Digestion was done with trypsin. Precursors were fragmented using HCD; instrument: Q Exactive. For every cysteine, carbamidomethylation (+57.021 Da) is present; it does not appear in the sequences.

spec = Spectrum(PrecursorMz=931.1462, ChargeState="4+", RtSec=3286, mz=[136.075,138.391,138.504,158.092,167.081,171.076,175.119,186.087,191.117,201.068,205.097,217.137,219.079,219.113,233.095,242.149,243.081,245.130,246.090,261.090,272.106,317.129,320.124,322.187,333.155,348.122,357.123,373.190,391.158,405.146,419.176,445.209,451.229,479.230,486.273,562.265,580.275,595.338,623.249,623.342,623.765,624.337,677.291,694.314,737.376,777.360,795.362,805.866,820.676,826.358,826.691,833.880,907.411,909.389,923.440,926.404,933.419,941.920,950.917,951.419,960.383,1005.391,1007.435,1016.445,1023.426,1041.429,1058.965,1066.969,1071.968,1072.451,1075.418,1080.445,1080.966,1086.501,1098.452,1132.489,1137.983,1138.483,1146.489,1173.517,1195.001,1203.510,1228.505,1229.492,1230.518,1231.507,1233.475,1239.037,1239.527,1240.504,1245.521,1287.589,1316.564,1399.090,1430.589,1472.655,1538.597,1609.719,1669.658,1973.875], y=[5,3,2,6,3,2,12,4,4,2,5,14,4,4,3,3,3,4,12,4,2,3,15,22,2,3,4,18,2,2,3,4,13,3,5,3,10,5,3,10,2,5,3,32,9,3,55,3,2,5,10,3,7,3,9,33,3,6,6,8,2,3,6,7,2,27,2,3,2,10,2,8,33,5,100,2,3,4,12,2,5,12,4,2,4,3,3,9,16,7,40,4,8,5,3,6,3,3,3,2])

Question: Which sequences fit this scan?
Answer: MIQLHNGEYSNGQHGFSMEMNAFGDMTNEEFR
Certainty: very high, 99%

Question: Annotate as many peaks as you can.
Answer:
- immonium Y, 136.075
- y1-NH3, 158.092
- y1, 175.119
- internal-GQ, 186.087
- internal-AF-CO, 191.117
- internal-SM-H2O, 201.068
- internal-GF, 205.097
- a2, 217.137
- internal-SM, 219.079
- internal-AF, 219.113
- internal-MT, 233.095
- internal-IQ, 242.149
- internal-ME-H2O, 243.081
- b2, 245.130
- internal-MN, 246.090
- internal-ME, 261.090
- internal-MNA, 317.129
- internal-FGD, 320.124
- y2, 322.187
- internal-NAF, 333.155
- internal-SME, 348.122
- b3, 373.190
- internal-GDMT, 405.146
- y3, 451.229
- b4, 486.273
- y4-H2O, 562.265
- y4, 580.275
- a5, 595.338
- b5, 623.342
- y5-NH3, 677.291
- y5, 694.314
- b6, 737.376
- b7-NH3, 777.360
- y6, 795.362
- b22+++, 826.358
- b22+++ M+1, 826.691
- b15++, 833.880
- b16++, 907.411
- y7-NH3, 909.389
- b8, 923.440
- y7, 926.404
- b17-H2O++, 941.920
- b17++, 950.917
- b17++ M+1, 951.419
- b18-H2O++, 1007.435
- b18++, 1016.445
- y8-H2O, 1023.426
- y8, 1041.429
- b19-H2O++, 1071.968
- b19-NH3++, 1072.451
- y9-H2O, 1080.445
- b19++, 1080.966
- b9, 1086.501
- y9, 1098.452
- b20-NH3++, 1137.983
- b20-NH3++ M+1, 1138.483
- b20++, 1146.489
- b21-NH3++, 1195.001
- b21++, 1203.510
- y10-NH3, 1228.505
- b22-NH3++, 1230.518
- b22++, 1239.037
- y10, 1245.521
- b11, 1287.589
- y11, 1316.564
- y12, 1430.589
- b13, 1472.655
- b14, 1609.719